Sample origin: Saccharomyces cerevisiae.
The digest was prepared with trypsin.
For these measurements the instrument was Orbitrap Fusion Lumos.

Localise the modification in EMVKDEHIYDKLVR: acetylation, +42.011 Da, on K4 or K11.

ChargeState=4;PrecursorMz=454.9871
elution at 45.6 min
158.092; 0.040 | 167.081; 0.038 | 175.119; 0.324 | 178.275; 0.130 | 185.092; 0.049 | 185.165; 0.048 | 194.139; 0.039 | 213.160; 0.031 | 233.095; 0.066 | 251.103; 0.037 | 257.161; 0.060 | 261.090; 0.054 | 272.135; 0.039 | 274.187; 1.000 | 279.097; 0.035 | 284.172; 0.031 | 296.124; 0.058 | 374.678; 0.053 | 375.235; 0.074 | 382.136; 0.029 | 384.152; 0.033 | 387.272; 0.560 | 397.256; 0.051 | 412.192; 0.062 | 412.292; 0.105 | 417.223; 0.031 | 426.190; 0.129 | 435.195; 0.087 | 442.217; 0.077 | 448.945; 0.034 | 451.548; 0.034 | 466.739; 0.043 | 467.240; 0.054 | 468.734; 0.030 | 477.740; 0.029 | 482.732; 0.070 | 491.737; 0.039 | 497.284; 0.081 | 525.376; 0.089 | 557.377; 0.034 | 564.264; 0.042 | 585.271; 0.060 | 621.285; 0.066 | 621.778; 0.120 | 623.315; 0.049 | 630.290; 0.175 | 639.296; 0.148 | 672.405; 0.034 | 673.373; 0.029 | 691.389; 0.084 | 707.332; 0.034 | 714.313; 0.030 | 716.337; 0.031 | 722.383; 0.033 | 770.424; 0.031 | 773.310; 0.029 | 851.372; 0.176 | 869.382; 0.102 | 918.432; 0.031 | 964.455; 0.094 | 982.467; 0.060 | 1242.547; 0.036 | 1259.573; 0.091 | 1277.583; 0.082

The site is K11, and the peptide is written EMVKDEHIYDK(ac)LVR. The evidence from b7++ at 435.195, b7 at 869.382 and b8 at 982.467 fits K11 and not K4.

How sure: very likely
Labelled peaks: 175.12 y1; 274.19 y2; 387.27 y3; 194.14 y3++; 557.38 y4; 672.41 y5; 261.09 b2; 869.38 b7; 435.20 b7++; 982.47 b8; 491.74 b8++; 158.09 y1-NH3; 257.16 y2-NH3; 585.27 b5-H2O; 714.31 b6-H2O; 851.37 b7-H2O; 426.19 b7-H2O++; 964.46 b8-H2O; 482.73 b8-H2O++; 564.26 b9-H2O++; 1242.55 b10-H2O; 621.78 b10-H2O++; 233.10 a2; 185.17 internal-LV-CO; 213.16 internal-LV; 251.10 internal-YD-CO; 279.10 internal-YD; 382.14 internal-DEH